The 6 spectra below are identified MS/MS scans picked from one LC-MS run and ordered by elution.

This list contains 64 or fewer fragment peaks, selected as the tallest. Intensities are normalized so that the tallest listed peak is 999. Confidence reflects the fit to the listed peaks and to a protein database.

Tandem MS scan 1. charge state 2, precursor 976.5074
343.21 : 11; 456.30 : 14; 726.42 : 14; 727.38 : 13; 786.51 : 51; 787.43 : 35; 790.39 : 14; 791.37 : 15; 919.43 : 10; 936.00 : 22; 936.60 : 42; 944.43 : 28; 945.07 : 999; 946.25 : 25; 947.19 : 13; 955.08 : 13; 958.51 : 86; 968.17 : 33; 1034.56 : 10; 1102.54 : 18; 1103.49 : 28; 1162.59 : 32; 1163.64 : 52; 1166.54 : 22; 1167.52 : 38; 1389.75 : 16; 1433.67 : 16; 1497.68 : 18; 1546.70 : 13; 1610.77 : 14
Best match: [TMT6plex]-LITNDTFQPEIM[Oxidation]ER - good, 90%
Precursor error: +4.0 ppm; Bonds covered: 5 of 13; Source protein: Erbin (ERBIN, Q96RT1); Position in protein: 770-783; Residues the ladder does not order: T3-D5, T6-F7, P9-R14
Interpreted peaks:
  343.21 b1
  456.30 b2
  786.51 b5
  790.39 y6
  1034.56 b7
  1162.59 b8
  1166.54 y9

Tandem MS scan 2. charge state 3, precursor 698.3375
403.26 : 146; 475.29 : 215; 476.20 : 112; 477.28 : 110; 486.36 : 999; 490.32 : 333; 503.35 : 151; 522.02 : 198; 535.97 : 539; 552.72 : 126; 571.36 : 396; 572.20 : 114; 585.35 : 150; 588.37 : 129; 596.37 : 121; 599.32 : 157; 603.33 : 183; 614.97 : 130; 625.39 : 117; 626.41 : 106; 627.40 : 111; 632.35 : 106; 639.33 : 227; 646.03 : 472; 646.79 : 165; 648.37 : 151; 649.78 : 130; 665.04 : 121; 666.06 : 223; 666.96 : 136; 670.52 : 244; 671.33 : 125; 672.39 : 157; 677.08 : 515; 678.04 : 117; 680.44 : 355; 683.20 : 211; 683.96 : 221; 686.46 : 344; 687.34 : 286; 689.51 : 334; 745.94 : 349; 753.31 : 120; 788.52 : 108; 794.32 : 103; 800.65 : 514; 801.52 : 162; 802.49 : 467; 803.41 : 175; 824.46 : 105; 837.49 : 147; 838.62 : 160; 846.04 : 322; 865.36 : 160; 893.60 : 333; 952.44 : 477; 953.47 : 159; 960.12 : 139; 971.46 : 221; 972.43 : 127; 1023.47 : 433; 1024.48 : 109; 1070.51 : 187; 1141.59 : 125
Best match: [TMT6plex]-EFGFNM[Oxidation]VASDM[Oxidation]ISLDR - firm, 99%
Precursor error: +4.7 ppm; Bonds covered: 11 of 15; Source protein: N-acetylgalactosaminyltransferase 7 (GALNT7, Q86SF2); Position in protein: 172-187; Residues the ladder does not order: E1-F2, G3-N5, L14-D15
Interpreted peaks:
  403.26 y3
  490.32 y4
  571.36 b8^2
  585.35 y5-H2O
  603.33 y5
  614.97 b9^2
  672.39 b10^2
  745.94 b11^2
  794.32 y14^2
  802.49 b12^2
  824.46 b5
  846.04 b13^2
  865.36 y7
  893.60 b14-H2O^2
  952.44 y8
  960.12 b15^2
  971.46 b6
  972.43 b6 13C
  1023.47 y9
  1024.48 y9 13C
  1070.51 b7
  1141.59 b8

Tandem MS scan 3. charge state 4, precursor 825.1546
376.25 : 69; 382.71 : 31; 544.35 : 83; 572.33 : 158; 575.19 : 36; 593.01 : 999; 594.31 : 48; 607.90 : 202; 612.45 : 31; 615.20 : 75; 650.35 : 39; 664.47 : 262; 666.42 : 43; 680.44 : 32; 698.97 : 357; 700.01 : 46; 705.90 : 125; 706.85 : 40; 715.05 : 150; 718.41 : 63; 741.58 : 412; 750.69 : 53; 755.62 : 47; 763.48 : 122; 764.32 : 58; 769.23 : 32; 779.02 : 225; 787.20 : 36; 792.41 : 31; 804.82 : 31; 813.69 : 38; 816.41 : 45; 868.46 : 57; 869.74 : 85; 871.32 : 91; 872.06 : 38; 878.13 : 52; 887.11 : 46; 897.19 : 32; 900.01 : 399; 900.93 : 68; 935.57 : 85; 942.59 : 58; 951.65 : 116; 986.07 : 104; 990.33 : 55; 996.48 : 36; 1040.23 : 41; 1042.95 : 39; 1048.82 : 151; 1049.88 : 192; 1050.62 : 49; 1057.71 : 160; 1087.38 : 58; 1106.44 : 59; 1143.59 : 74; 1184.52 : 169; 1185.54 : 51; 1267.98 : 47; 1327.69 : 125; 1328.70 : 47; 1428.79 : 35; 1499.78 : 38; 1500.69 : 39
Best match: [TMT6plex]-NLQGLLQM[Oxidation]AITAGSEEPDPPPEPM[Oxidation]SEER - firm, 99%
Precursor error: +4.5 ppm; Bonds covered: 15 of 27; Source protein: Hsp70-binding protein 1 (HSPBP1, Q9NZL4); Position in protein: 44-71; Residues the ladder does not order: N1-L5, S14-E15, P17-D18, P21-E22, P23-R28
Interpreted peaks:
  382.71 y6^2
  544.35 y9^2
  572.33 b8^2
  593.01 y10^2
  607.90 b9^2
  664.47 b10^2
  698.97 y12^2
  715.05 b11^2
  755.62 b5
  763.48 y13^2
  779.02 b13^2
  868.46 b6
  871.32 y15^2
  887.11 b15^2
  900.01 y16^2
  935.57 y17^2
  942.59 b16-H2O^2
  951.65 b16^2
  986.07 y18^2
  990.33 y8
  996.48 b7
  1048.82 b18-H2O^2
  1057.71 b18^2
  1087.38 y9
  1143.59 b8
  1184.52 y10
  1185.54 y10 13C
  1327.69 b10
  1428.79 b11
  1499.78 b12
  1500.69 b12 13C

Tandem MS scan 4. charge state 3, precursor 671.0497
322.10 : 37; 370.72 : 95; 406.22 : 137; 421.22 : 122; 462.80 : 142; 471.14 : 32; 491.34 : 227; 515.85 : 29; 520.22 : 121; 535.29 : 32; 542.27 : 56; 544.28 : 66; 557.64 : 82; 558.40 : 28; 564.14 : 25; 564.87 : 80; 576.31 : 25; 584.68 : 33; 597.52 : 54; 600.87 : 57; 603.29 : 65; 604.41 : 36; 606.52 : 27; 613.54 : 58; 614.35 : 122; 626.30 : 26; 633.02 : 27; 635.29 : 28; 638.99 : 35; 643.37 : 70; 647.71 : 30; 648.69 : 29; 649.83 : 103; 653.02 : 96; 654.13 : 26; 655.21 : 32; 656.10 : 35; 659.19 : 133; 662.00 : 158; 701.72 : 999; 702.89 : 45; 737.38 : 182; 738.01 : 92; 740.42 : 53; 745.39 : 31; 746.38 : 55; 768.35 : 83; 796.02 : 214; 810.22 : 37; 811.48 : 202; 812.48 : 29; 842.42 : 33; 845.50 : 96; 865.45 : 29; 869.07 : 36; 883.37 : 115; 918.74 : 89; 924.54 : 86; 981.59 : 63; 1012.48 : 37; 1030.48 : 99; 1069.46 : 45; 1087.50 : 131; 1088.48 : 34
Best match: [TMT6plex]-LVINAALGFDTFVVM[Oxidation]R - firm, 99%
Precursor error: +4.8 ppm; Bonds covered: 9 of 15; Source protein: Ubiquitin-like modifier-activating enzyme ATG7 (ATG7, O95352); Position in protein: 494-509; Residues the ladder does not order: L1-A5, T11-F12, M15-R16
Interpreted peaks:
  322.10 y2
  370.72 b5^2
  406.22 b6^2
  421.22 y3
  462.80 b7^2
  491.34 b8^2
  515.85 y8^2
  520.22 y4
  544.28 y9^2
  564.87 b9^2
  600.87 y10^2
  737.38 b12-H2O^2
  740.42 b5
  746.38 b12^2
  768.35 y6
  796.02 b13^2
  811.48 b6
  812.48 b6 13C
  845.50 b14^2
  865.45 y7-H2O
  883.37 y7
  924.54 b7
  981.59 b8
  1012.48 y8-H2O
  1030.48 y8
  1069.46 y9-H2O
  1087.50 y9
  1088.48 y9 13C

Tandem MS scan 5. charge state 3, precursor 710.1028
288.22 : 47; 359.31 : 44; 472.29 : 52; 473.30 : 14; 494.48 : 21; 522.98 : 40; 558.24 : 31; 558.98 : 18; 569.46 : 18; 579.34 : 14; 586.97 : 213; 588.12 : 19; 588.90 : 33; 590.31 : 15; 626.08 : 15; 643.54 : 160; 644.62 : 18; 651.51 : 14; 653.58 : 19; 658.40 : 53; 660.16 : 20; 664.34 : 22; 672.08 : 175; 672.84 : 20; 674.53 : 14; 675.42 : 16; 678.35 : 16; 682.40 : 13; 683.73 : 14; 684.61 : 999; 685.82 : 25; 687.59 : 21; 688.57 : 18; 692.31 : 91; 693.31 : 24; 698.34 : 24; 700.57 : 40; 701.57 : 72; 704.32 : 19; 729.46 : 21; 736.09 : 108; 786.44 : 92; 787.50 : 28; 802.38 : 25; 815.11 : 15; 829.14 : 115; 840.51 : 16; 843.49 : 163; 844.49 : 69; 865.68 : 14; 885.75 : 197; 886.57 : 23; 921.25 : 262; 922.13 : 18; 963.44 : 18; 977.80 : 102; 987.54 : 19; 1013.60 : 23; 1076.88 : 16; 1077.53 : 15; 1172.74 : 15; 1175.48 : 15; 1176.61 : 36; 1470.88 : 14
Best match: [TMT6plex]-LLITGLFGAGLGGAWLALR - good, 90%
Precursor error: +4.4 ppm; Bonds covered: 12 of 18; Source protein: Protein SCO2 homolog, mitochondrial (SCO2, O43819); Position in protein: 61-79; Residues the ladder does not order: L1-G5, L6-G8
Interpreted peaks:
  288.22 y2
  359.31 y3
  472.29 y4
  473.30 y4 13C
  522.98 b8^2
  558.24 b9^2
  586.97 b10^2
  643.54 b11^2
  658.40 y5
  672.08 b12^2
  700.57 b13^2
  701.57 y14^2
  729.46 y6
  736.09 b14^2
  786.44 y7
  787.50 y7 13C
  829.14 b15^2
  843.49 y8
  844.49 y8 13C
  885.75 b16^2
  921.25 b17^2
  977.80 b18^2
  1013.60 y10
  1172.74 b10
  1470.88 b14

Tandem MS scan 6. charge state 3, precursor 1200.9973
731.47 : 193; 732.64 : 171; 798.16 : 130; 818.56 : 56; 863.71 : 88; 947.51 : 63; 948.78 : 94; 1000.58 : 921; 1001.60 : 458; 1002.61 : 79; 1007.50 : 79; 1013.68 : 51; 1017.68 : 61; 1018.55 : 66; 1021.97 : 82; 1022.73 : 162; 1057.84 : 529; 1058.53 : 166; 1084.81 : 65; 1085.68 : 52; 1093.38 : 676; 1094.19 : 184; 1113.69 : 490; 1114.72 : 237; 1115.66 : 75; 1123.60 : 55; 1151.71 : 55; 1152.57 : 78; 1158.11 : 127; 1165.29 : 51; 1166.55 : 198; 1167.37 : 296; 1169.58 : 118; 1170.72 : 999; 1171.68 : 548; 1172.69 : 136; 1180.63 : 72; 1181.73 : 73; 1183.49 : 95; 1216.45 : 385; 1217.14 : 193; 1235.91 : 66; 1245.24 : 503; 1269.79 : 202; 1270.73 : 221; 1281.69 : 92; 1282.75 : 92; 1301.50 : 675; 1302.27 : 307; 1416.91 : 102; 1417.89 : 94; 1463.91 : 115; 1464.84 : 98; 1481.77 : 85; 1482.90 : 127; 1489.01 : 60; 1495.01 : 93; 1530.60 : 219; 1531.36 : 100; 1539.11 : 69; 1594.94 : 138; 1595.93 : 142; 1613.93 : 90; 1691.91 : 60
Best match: [TMT6plex]-AFALVSQAYTSIIADDFAAFVGLPVEEAVK[TMT6plex] - good, 90%
Precursor error: +4.7 ppm; Bonds covered: 15 of 29; Source protein: COP9 signalosome complex subunit 8 (COPS8, Q99627); Position in protein: 117-146; Residues the ladder does not order: A1-V5, Q7-A8, S11-I12, A14-D16, P24-K30
Interpreted peaks:
  731.47 b5
  798.16 b13^2
  818.56 b6
  948.78 b16^2
  1000.58 y7
  1001.60 y7 13C
  1017.68 b8
  1021.97 b17^2
  1057.84 b18^2
  1093.38 b19^2
  1113.69 y8
  1114.72 y8 13C
  1151.71 y20-H2O^2
  1166.55 b20^2
  1170.72 y9
  1171.68 y9 13C
  1180.63 b9
  1216.45 b21^2
  1269.79 y10
  1281.69 b10
  1282.75 b10 13C
  1301.50 b23^2
  1416.91 y11
  1417.89 y11 13C
  1463.91 b26^2 or b12-H2O
  1481.77 b12
  1594.94 b13
  1595.93 b13 13C

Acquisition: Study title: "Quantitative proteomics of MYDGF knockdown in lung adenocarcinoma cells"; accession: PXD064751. Organism(s): Homo sapiens. Digest: trypsin. Fragmentation was carried out by CID, with Orbitrap Fusion Lumos as the instrument. Expect fragment mass errors of up to 0.5 m/z.